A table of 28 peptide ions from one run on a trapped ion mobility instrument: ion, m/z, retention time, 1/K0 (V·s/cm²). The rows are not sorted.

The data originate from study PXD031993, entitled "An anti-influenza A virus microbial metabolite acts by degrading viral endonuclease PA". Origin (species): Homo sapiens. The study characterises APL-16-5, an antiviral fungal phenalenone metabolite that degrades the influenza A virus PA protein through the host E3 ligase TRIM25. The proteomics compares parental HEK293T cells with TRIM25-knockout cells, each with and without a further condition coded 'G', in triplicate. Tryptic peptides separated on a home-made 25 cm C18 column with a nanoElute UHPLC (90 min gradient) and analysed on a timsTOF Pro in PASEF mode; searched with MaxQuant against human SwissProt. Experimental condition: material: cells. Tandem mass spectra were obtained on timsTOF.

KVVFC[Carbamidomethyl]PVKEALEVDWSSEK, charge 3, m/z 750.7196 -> 1/K0 0.947, RT 55.7 min
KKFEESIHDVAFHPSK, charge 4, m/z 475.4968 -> 1/K0 0.798, RT 19.8 min
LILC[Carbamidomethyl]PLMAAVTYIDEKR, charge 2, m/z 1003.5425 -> 1/K0 1.327, RT 84.5 min
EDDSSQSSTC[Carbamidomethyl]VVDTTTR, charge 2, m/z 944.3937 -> 1/K0 1.109, RT 15.6 min
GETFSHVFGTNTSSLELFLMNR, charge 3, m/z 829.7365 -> 1/K0 0.979, RT 79.5 min
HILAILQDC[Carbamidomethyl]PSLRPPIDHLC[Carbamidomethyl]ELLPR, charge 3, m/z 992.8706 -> 1/K0 1.093, RT 78.8 min
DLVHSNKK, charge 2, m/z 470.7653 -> 1/K0 0.838, RT 6.3 min
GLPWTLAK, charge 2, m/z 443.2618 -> 1/K0 0.794, RT 51.7 min
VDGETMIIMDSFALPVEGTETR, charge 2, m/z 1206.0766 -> 1/K0 1.290, RT 84.1 min
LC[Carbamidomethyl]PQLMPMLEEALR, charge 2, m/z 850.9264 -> 1/K0 1.069, RT 82.6 min
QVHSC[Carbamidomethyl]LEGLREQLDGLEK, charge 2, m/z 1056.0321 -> 1/K0 1.243, RT 46.8 min
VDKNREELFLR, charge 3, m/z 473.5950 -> 1/K0 0.811, RT 23.1 min
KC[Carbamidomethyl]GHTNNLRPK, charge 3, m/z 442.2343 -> 1/K0 0.762, RT 3.0 min
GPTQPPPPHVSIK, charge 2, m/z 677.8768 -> 1/K0 0.967, RT 19.4 min
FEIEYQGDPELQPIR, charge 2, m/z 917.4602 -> 1/K0 1.148, RT 58.7 min
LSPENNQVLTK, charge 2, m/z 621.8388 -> 1/K0 0.930, RT 19.2 min
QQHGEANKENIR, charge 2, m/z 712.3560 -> 1/K0 0.978, RT 6.2 min
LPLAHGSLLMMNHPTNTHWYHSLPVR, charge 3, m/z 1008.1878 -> 1/K0 1.120, RT 50.4 min
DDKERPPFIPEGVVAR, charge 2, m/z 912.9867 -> 1/K0 1.150, RT 44.4 min
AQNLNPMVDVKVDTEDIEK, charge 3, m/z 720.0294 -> 1/K0 0.964, RT 50.3 min
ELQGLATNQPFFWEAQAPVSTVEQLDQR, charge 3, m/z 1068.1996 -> 1/K0 1.042, RT 82.8 min
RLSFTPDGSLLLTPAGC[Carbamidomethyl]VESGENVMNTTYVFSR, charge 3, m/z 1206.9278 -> 1/K0 1.158, RT 80.3 min
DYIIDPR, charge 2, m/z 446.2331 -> 1/K0 0.830, RT 31.9 min
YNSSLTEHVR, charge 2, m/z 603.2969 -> 1/K0 0.932, RT 11.8 min
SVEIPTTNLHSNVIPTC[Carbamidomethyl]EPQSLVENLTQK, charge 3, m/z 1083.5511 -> 1/K0 1.083, RT 69.7 min
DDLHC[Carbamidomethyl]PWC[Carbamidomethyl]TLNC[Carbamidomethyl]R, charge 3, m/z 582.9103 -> 1/K0 0.822, RT 42.4 min
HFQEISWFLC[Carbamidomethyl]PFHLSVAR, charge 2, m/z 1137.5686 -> 1/K0 1.342, RT 80.5 min
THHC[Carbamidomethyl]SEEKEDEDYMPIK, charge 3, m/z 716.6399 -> 1/K0 0.935, RT 14.9 min